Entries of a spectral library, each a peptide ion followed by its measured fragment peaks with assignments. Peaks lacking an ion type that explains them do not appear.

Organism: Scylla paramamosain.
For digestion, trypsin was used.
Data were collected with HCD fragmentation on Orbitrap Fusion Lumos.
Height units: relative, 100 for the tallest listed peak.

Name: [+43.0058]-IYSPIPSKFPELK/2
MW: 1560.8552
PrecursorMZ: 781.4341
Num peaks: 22
120.081 57 Imm-F
129.102 51 a1
130.086 9 y1-NH3
136.076 100 Imm-Y
147.113 13 y1
157.097 23 b1
260.197 24 y2
280.165 10 SPI-H2O internal
298.176 9 SPI internal
313.187 22 PSK internal
320.160 8 b2
340.187 14 PEL internal
389.183 7 b3-H2O
460.255 14 PSKF internal
473.274 8 y8 2+
486.292 59 y4
487.255 6 FPEL internal
615.352 7 y5-H2O
633.361 23 y5
761.455 7 y6
848.488 11 y7
945.540 54 y8
Reliability: strong